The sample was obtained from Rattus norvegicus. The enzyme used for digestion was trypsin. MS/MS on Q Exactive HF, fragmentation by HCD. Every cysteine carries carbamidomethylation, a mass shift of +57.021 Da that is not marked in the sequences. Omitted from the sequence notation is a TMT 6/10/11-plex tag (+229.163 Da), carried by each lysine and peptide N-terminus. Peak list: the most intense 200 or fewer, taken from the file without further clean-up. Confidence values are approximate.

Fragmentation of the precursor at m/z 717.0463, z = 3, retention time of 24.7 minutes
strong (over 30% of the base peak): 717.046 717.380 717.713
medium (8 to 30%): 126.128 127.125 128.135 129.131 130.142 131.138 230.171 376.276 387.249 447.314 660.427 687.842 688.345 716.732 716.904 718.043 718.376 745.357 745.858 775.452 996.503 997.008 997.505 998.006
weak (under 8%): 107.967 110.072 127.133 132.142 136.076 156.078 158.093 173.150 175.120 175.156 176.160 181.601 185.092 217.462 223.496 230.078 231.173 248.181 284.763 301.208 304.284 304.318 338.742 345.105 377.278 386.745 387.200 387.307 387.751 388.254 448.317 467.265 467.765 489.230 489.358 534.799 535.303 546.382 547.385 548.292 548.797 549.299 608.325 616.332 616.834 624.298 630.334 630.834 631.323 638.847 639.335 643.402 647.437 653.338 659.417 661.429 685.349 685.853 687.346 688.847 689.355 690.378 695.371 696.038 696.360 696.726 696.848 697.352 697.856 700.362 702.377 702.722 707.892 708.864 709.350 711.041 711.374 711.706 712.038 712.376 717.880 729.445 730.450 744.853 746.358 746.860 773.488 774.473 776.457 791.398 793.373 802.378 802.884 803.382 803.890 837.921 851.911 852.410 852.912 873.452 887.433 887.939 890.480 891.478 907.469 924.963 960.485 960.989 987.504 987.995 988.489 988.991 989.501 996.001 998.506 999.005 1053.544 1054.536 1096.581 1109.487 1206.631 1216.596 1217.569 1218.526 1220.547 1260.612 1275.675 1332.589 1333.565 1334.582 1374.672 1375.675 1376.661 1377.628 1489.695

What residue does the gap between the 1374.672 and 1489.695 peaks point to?
For a gap of 115.023, the match is asparagine (N) with deamidation, with residue mass 115.027.

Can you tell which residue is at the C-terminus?
Lysine, written K.

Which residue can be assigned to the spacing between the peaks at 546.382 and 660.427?
The gap equals 114.045 and corresponds to asparagine (N), which has a residue mass of 114.043.

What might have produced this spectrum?
AKDCYYDN(+0.98)NVAK [near certain]

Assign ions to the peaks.
717.380 is prec+++ 13C, 717.046 is prec+++, 717.713 is prec+++ 13C2, 745.357 is b8++, 660.427 is y4+, 718.043 is prec+++ 13C3, 387.249 is b3++, 687.842 is b7++, 126.128 is tag reporter, 128.135 is tag reporter, 130.142 is tag reporter, 745.858 is b8++ 13C, 131.138 is tag reporter, 127.125 is tag reporter, 129.131 is tag reporter, 688.345 is b7++ 13C, 775.452 is y5+, 447.314 is y2+, 230.171 is whole tag, 376.276 is y1+, 746.358 is b8++ 13C2, 661.429 is y4+ 13C, 711.374 is prec-NH3+++, 802.378 is b9++, 387.751 is b3++ 13C, 688.847 is b7++ 13C2, 546.382 is y3+, 548.797 is b5++, 711.706 is prec-NH3+++ 13C, 890.480 is y6+, 630.334 is b6++, 802.884 is b9++ 13C, 776.457 is y5+ 13C, 711.041 is prec-H2O+++, 630.834 is b6++ 13C, 467.265 is b4++, 851.911 is b10++, 712.038 is prec-NH3+++ 13C2, 852.410 is b10++ 13C, 746.860 is b8++ 13C3, 448.317 is y2+ 13C, 1053.544 is y7+, 136.076 is imm(Y), 891.478 is y6+ 13C, 803.382 is b9++ 13C2, 549.299 is b5++ 13C, 712.376 is prec-NH3+++ 13C3, 689.355 is b7++ 13C3, 1374.672 is b7+, 547.385 is y3+ 13C, 301.208 is b1+, 1096.581 is b5+, 887.433 is b11++, 643.402 is y4-NH3+, 773.488 is b3+, 1216.596 is y8+, 1375.675 is b7+ 13C, 388.254 is b3++ 13C2, 377.278 is y1+ 13C, 924.963 is y11++, 803.890 is b9++ 13C3, 1489.695 is b8+, 873.452 is y6-NH3+, 852.912 is b10++ 13C2, 887.939 is b11++ 13C, 231.173 is whole tag 13C, 127.133 is tag reporter, 793.373 is b9-H2O++, 132.142 is tag reporter 13C, 467.765 is b4++ 13C, 345.105 is internal DN(+0.98)N, 230.078 is internal N(+0.98)N